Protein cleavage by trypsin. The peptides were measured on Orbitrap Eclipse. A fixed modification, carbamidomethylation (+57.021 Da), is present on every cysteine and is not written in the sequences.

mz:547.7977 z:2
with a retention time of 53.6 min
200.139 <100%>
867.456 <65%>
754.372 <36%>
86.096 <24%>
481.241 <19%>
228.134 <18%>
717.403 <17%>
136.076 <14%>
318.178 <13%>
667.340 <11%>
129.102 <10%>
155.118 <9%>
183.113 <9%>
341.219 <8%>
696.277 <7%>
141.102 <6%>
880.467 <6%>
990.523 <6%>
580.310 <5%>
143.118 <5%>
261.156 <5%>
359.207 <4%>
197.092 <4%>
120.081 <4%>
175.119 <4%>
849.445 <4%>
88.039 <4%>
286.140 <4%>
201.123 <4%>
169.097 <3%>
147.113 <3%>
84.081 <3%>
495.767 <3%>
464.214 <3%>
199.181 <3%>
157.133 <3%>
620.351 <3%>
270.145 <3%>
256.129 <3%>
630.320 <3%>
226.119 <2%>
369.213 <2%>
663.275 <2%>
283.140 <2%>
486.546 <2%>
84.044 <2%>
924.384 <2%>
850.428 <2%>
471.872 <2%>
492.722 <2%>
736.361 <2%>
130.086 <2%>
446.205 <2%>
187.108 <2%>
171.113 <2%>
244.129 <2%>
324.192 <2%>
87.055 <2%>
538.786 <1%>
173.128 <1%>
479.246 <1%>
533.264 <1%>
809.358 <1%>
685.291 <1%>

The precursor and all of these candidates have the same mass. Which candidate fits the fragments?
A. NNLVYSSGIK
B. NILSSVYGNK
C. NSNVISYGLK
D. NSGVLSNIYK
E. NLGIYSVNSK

The answer is B.

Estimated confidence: 0.99
Peak assignments: 200.139 a2 | 867.456 y8 | 754.372 y7 | 86.096 imm L/I | 481.241 y4 | 228.134 b2 | 136.076 imm Y | 318.178 y3 | 667.340 y6 | 129.102 y1-18 | 183.113 int(LS-18) | 341.219 b3 | 580.310 y5 | 261.156 y2 | 849.445 y8-18 | 201.123 int(LS) | 169.097 int(SV-18) | 147.113 y1 | 84.081 imm K-17 | 464.214 y4-17 | 850.428 y8-17 | 736.361 y7-18 | 130.086 y1-17 | 187.108 int(SV) | 244.129 y2-17 | 324.192 b3-17 | 87.055 a1 | 538.786 p-18^2+ | 173.128 int(LS-28)